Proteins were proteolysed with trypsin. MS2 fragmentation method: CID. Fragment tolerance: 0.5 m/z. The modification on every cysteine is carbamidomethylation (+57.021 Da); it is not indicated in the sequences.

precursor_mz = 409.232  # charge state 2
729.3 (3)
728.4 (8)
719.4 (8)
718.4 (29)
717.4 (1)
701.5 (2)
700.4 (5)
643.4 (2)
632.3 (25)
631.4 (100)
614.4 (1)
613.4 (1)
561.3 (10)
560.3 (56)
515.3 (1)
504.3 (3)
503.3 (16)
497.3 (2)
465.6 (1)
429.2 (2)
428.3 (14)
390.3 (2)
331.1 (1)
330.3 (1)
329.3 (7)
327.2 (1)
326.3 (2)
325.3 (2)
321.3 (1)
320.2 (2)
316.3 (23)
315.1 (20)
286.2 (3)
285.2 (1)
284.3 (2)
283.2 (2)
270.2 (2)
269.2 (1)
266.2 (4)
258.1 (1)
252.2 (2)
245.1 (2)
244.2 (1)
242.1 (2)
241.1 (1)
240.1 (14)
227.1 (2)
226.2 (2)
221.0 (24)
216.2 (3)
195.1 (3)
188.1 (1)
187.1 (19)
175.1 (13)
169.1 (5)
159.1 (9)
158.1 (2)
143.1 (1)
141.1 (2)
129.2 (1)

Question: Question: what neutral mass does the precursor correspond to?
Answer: Subtract 1.00728 from the m/z and multiply the result by 2: 816.449 Da.

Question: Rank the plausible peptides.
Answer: VSAGLSQR, 99%

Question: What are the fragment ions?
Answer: 631.4 y6, 560.3 y5, 718.4 y7, 632.3 y6 isotope, 316.3 y6 2+, 315.1 b4, 187.1 b2, 503.3 y4, 428.3 b5, 240.1 b3-H2O, 175.1 y1, 561.3 y5 isotope, 159.1 a2, 719.4 y7 isotope, 169.1 b2-H2O, 700.4 y7-H2O, 504.3 y4 isotope, 286.2 y2-NH3, 252.2 y4 2+, 158.1 y1-NH3, 429.2 b5 isotope, 701.5 y7-H2O isotope